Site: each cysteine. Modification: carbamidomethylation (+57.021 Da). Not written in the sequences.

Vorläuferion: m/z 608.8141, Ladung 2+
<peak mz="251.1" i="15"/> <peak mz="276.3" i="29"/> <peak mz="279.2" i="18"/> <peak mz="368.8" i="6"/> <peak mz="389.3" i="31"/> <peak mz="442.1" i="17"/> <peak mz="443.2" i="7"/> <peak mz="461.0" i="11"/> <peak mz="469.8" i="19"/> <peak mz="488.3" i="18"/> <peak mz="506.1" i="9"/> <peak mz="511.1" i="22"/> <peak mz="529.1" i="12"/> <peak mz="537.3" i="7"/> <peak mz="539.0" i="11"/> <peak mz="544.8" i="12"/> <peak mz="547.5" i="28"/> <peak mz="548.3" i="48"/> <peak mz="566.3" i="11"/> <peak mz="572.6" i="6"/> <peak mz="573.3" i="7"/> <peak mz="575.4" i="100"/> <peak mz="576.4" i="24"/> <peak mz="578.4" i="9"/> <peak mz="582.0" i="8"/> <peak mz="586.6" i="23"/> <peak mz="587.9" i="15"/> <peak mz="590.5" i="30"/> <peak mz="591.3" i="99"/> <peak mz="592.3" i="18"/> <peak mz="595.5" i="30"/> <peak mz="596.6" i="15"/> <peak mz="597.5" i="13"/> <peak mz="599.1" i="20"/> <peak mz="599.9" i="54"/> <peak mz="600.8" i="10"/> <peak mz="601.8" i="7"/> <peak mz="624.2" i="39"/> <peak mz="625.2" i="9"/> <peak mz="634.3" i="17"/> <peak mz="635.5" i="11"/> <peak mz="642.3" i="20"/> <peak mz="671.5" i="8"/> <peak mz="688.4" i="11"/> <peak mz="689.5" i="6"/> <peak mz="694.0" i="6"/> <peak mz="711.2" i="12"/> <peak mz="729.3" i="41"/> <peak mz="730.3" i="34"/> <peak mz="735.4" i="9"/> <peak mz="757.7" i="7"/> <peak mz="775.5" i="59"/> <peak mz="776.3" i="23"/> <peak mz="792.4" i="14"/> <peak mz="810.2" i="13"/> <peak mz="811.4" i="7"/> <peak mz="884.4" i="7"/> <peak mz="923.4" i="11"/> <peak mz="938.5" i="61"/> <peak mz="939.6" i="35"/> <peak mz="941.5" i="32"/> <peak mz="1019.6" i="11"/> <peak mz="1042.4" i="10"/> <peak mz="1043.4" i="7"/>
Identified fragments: 276.3 (y2), 389.3 (y3), 488.3 (y4), 575.4 (y5), 688.4 (y6), 775.5 (y7), 938.5 (y8), 469.8 (y8^2+), 279.2 (b2), 442.1 (b3), 529.1 (b4), 642.3 (b5), 729.3 (b6), 941.5 (b8), 624.2 (b5-H2O), 711.2 (b6-H2O), 923.4 (b8-H2O), 251.1 (a2), 599.9 (prec-H2O^2+), 443.2 (b3 iso1), 576.4 (y5 iso1), 625.2 (b5-H2O iso1), 689.5 (y6 iso1), 776.3 (y7 iso1), 939.6 (y8 iso1)
Putative IDs:
1. DYYSISVLTR [0.99]
Modifications: none; Theoretical neutral mass: 1215.6136 Da; Precursor error: +0.1 ppm; Bonds covered: 7 of 9; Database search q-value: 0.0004; Organism: Ceratopteris richardii; Measured neutral mass: 1215.614 Da

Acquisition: Taxonomy: Ceratopteris richardii. Sample conditions: run type: fraction series; material: frond extract; extract: native extract, size exclusion chromatography. The digest was prepared with trypsin. Instrument | Orbitrap Fusion. Expect fragment mass errors of up to 0.5 m/z.